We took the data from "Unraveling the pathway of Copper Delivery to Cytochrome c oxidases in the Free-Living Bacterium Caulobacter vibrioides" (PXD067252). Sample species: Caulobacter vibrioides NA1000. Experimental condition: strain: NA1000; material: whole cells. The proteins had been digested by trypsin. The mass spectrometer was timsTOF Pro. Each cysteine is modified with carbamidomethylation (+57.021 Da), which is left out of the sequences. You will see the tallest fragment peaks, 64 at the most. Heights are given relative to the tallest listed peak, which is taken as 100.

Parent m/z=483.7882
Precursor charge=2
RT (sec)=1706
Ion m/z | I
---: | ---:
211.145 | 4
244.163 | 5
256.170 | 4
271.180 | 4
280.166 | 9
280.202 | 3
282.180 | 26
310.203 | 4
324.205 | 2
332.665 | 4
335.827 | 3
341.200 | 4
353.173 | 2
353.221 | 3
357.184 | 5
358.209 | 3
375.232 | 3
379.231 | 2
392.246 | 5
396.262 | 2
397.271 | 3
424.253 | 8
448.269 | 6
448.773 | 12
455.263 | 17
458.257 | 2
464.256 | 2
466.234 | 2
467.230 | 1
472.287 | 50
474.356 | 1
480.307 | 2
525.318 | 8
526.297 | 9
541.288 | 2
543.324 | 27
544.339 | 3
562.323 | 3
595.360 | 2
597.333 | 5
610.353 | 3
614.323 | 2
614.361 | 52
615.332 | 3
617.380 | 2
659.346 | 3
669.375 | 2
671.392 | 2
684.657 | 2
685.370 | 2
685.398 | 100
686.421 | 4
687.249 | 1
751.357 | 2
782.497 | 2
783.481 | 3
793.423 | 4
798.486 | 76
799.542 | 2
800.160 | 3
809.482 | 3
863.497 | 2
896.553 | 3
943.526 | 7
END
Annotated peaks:
375.232 → y3 +SLR
472.287 → y4 +P
543.324 → y5 +A
614.361 → y6 +A
685.398 → y7 +A
798.486 → y8 +L
448.269 → y9^2+ +P
282.180 → b3 +APL
353.221 → b4 +A
424.253 → b5 +A
271.180 → y2-NH3
358.209 → y3-NH3
455.263 → y4-NH3
525.318 → y5-H2O
526.297 → y5-NH3
597.333 → y6-NH3
396.262 → a5
211.145 → PL internal
Candidates:
* APLAAAPSLR: 0.99
Chemical formula: C43H75N13O12; Share of listed intensity explained: 73%; Bond coverage: 7 of 9; Protein's organism: Caulobacter vibrioides